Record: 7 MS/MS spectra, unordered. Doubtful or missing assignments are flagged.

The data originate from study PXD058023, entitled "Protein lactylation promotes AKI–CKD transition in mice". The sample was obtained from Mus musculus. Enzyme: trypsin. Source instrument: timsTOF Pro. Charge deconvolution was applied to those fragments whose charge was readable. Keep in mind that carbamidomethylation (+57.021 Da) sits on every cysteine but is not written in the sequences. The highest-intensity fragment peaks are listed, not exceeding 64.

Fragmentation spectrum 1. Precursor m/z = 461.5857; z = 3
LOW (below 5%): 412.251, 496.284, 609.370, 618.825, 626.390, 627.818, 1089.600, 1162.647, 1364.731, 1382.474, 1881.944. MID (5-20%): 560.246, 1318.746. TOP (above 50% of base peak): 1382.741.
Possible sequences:
1) RPEILK(hib)HEM(ox)K: 0.40
2) none of these: 0.60
Fragment ions: 412.251 is b6^2+, 496.284 is b4, 560.246 is y4, 609.370 is b5, 618.825 is b9^2+, 1089.600 is b8, 1162.647 is y9-CH4SO, 1382.741 is p

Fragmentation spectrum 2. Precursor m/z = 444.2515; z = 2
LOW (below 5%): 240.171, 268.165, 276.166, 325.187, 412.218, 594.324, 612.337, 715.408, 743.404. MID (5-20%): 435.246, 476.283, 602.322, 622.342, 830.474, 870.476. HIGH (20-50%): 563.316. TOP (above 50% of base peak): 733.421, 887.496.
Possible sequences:
1) GPIGSK(lac)TR: 0.90
Fragment ions: 240.171 is a3, 268.165 is b3, 276.166 is y2, 325.187 is b4, 412.218 is b5, 435.246 is p-H2O^2+, 476.283 is y3, 563.316 is y4, 594.324 is b6-H2O, 602.322 is y5-H2O, 612.337 is b6, 715.408 is y6-H2O, 733.421 is y6, 830.474 is y7, 887.496 is p

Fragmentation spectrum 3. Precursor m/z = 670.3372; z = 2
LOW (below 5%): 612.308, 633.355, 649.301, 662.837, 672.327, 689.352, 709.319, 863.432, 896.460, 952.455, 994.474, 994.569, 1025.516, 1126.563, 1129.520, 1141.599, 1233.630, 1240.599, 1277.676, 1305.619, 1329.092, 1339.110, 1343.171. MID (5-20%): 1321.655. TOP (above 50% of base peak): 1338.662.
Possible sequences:
1) VNTEFM(ox)K(hib)AAAR: 0.40
2) none of these: 0.60
Fragment ions: 896.460 is y7, 952.455 is b7, 1025.516 is y8, 1126.563 is y9, 1240.599 is y10

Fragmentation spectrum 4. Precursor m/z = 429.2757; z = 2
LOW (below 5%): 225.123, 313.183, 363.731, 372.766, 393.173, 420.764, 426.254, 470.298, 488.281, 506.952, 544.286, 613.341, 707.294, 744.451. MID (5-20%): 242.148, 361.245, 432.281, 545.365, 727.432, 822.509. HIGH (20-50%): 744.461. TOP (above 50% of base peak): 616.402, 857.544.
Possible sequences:
1) IQAIAK(hib)K: 0.85
2) IQAIAKK(hib): 0.05
Positional isomers that this scan does not fully resolve.
Fragment ions under the best match: 225.123 is b2-NH3, 242.148 is b2, 313.183 is b3, 361.245 is y2, 420.764 is p-NH3^2+, 432.281 is y3, 470.298 is int(AIAK(hib)), 545.365 is y4, 616.402 is y5, 727.432 is y6-NH3, 744.461 is y6, 857.544 is p

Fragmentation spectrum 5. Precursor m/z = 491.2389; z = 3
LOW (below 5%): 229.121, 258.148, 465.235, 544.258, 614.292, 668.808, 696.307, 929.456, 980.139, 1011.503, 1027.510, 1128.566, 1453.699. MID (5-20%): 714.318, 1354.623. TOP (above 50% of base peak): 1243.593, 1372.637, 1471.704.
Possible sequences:
1) VEDTVK(hib)HDWEK: 0.90
Fragment ions: 544.258 is b5, 696.307 is y5-H2O, 714.318 is y5, 1027.510 is y7, 1128.566 is y8, 1243.593 is y9, 1354.623 is y10-H2O, 1372.637 is y10, 1471.704 is p

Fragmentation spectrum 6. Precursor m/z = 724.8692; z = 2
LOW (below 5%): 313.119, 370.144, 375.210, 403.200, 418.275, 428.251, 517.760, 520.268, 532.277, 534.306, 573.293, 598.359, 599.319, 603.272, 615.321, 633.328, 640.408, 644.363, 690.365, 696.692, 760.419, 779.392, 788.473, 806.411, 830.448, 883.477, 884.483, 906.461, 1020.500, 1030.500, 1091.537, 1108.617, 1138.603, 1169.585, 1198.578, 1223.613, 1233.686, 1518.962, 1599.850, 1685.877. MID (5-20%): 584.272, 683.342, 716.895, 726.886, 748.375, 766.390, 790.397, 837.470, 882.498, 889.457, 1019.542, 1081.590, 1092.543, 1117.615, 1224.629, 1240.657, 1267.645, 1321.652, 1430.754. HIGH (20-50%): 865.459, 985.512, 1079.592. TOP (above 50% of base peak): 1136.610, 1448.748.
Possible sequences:
1) IHPVSTMVK(hib)GMY: 0.90
Fragment ions: 313.119 is y2, 370.144 is y3, 403.200 is int(K(hib)GM), 534.306 is b5, 584.272 is y4, 683.342 is y5, 748.375 is b7-H2O, 766.390 is b7, 865.459 is b8, 1079.592 is b9, 1108.617 is a10, 1136.610 is b10, 1198.578 is y10, 1267.645 is b11

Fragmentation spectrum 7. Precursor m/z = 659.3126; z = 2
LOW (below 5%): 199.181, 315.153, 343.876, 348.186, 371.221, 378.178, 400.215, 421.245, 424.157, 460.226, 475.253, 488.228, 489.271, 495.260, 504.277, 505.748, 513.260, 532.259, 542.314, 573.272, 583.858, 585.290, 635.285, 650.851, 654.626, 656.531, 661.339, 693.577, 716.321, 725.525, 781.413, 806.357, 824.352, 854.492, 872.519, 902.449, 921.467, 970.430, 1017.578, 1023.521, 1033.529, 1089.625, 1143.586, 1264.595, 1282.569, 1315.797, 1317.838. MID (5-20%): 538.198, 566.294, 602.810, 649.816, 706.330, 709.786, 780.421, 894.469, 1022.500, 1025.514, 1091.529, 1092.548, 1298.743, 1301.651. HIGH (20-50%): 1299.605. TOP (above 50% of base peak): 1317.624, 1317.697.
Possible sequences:
1) YEMNK(hib)AFSNK: 0.40
2) none of these: 0.60
Fragment ions: 348.186 is y3, 424.157 is b3, 495.260 is y4, 513.260 is y8^2+, 538.198 is b4, 566.294 is y5, 780.421 is y6, 894.469 is y7, 970.430 is b7, 1025.514 is y8, 1317.624 is p